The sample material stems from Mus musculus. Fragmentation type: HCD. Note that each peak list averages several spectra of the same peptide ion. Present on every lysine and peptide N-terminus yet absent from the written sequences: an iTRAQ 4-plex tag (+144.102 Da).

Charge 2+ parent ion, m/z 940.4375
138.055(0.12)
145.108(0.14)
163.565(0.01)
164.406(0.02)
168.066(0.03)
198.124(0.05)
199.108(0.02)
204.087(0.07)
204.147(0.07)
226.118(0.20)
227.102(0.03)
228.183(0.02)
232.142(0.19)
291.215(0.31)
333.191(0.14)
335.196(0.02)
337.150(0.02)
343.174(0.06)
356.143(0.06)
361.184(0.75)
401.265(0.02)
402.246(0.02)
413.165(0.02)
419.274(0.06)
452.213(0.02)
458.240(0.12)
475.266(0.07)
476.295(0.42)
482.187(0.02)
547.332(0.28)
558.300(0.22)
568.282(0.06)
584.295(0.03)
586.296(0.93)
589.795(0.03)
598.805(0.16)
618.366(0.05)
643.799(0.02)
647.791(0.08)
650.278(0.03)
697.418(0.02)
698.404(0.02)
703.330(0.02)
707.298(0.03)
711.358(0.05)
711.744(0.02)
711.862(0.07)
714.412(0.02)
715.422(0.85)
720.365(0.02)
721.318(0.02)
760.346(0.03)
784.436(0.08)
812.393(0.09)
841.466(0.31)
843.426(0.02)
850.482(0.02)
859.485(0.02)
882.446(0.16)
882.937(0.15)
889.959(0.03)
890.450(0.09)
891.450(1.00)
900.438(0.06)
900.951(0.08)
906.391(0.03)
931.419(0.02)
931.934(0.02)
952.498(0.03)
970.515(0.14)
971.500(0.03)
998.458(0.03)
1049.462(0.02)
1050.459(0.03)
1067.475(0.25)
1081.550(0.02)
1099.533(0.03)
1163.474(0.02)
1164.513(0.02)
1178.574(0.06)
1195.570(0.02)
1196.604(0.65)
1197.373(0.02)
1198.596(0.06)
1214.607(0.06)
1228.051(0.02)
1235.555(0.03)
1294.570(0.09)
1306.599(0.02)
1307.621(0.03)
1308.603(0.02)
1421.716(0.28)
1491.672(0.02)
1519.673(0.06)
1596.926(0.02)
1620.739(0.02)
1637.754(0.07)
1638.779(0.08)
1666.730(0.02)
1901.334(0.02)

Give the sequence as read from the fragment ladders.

Converting the precursor at m/z 940.4375 (2+) to neutral mass gives 1878.860 Da.

y ladder, starting at 19.018 for water plus a proton, read from the C-terminus:
y1 291.215: +272.197 = K(+144.10)
y2 419.274: +128.059 = Q
y3 476.295: +57.021 = G
y4 547.332: +71.037 = A
y5 618.366: +71.034 = A
y6 715.422: +97.056 = P
y? 1294.570: +579.148 = a gap that this step does not resolve
y? 1519.673: +225.103 = a mass that would fit P + Q
From the last y ion up to MH+: 360.19 = a mass that would fit C + L/I, or D + T, or E + S, after taking off the terminal +144.10

b series, N-terminal end first, starting from the mass of a proton (1.007):
b1 232.142: +231.135 = S with the terminal +144.10
b2 361.184: +129.042 = E
b3 458.240: +97.056 = P
b4 586.296: +128.056 = Q
b6 812.393: +226.097 = a mass that would fit E + P
b? 998.458: +186.065 = a mass that would fit W, or A + D, or E + G

Between the cleavages of b 998.458 and y 715.422, by the precursor mass: 167.00 = S(+79.97)

Putting the steps together: SEPQ[gap 226.097][gap 186.065]S[Phospho]PAAGQK. This is not a full sequence.

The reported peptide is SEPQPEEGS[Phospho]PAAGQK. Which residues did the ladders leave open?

226.097: PE, 226.095 by calculation
186.065: EG, 186.064 by calculation
Peptide mass: 1878.860 Da (calculated).

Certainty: 99%
Fragment ions:
891.450,p-H3PO4++
586.296,b4
715.422,y6
361.184,b2
1196.604,y11-H3PO4
476.295,y3
291.215,y1
841.466,y8-H3PO4
1421.716,y13-H3PO4
547.332,y4
1067.475,b9-H3PO4
558.300,a4
226.118,int(PQ)
232.142,b1
598.805,y11-H3PO4++
970.515,y9-H3PO4
333.191,a2
145.108,tag ion
458.240,b3
1294.570,y11
812.393,b6
784.436,y7-H3PO4
647.791,y11++
204.147,a1
711.862,y13-H3PO4++ isotope
356.143,int(PEE)
343.174,b2-H2O
568.282,b4-H2O
419.274,y2
1519.673,y13
711.358,y13-H3PO4++
618.366,y5
198.124,int(PQ-CO)
1050.459,y9-H2O
760.346,y13++
1307.621,b12-H3PO4 isotope
998.458,b8
1099.533,y10-H3PO4
1235.555,b11-H3PO4
227.102,int(EP)
1164.513,b10-H3PO4
402.246,y2-NH3
401.265,y2-H2O
1306.599,b12-H3PO4
452.213,int(EPQP)
1491.672,b14-H3PO4
413.165,int(PEEG)
1308.603,b12-H3PO4 2nd isotope
199.108,int(EP-CO)
931.419,p-H2O++
931.934,p-NH3++
698.404,y6-NH3